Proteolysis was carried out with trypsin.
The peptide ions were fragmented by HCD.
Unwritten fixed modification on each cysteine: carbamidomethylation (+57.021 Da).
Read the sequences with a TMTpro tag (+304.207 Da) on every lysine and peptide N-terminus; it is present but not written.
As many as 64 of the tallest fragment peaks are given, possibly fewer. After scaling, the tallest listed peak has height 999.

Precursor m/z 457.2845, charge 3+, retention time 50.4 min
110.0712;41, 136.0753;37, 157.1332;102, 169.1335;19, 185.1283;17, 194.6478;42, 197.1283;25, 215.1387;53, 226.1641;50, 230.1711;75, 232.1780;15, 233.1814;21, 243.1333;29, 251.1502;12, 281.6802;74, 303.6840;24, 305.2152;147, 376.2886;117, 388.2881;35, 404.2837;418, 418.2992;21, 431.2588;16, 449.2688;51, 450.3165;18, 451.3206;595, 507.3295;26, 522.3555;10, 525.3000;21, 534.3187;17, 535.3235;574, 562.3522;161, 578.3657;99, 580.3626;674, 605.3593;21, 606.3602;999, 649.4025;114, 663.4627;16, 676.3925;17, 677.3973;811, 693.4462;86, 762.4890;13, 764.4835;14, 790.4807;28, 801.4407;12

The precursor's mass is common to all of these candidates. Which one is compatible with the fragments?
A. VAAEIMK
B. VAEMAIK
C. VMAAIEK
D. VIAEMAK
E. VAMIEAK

Answer: C
b and y ions matched in the spectrum: 3 for A, 3 for B, 10 for C, 4 for D and 6 for E.

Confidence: near certain
Interpreted peaks:
ion	m/z
internal AI-CO	157.1332
internal AI	185.1283
internal IE-CO	215.1387
y1²⁺	226.1641
internal IE	243.1333
y2-H2O²⁺	281.6802
tag ion	305.2152
a1	376.2886
b1	404.2837
y1	451.3206
a2	507.3295
b2	535.3235
y2-H2O	562.3522
a3	578.3657
y2	580.3626
b3	606.3602
a4	649.4025
b4	677.3973
y3	693.4462
a5	762.4890
y4	764.4835
b5	790.4807